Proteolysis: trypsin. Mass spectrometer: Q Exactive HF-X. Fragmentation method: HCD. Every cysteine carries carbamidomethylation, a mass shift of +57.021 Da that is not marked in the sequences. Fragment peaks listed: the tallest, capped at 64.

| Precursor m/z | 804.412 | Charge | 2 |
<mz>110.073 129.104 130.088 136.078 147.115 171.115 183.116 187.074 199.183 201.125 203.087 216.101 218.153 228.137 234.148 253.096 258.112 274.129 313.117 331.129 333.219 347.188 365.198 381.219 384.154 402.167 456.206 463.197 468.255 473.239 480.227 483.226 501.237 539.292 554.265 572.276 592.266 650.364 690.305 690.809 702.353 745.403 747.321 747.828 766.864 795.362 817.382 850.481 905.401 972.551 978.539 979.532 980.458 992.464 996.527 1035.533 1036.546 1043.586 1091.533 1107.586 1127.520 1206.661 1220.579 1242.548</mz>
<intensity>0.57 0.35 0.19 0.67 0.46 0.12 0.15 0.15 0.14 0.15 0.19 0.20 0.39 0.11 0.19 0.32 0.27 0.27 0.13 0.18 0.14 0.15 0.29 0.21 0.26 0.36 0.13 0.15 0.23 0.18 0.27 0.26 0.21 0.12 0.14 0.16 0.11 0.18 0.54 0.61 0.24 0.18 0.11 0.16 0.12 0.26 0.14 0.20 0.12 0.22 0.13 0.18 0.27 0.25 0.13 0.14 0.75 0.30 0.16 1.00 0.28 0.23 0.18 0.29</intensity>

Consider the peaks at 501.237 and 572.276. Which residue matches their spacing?
The spacing comes out at 71.039. That corresponds to alanine (A), residue mass 71.037.

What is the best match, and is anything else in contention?
GSGEAVAGETVAM[Oxidation]VVSK
Est. probability: 0.99

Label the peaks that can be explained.
129.10 y1-H2O; 130.09 y1-NH3; 147.12 y1; 234.15 y2; 258.11 int. GEA; 313.12 b4-H2O; 331.13 b4; 333.22 y3; 384.15 b5-H2O; 402.17 b5; 473.24 a6; 483.23 b6-H2O; 501.24 b6; 554.27 b7-H2O; 572.28 b7; 650.36 y6; 850.48 y8; 972.55 y10-CH4SO; 979.53 y9; 1036.55 y10; 1043.59 y11-CH4SO; 1107.59 y11; 1206.66 y12
Probable second peptide in the scan: LNHDFYDYASYAK, 2+, precursor 803.87. Ions: 218.15 y2; 228.14 b2; 365.20 b3; 381.22 y3; 468.26 y4; 480.23 b4; 539.29 y5; 702.35 y6; 817.38 y7; 1127.52 y9; 1242.55 y10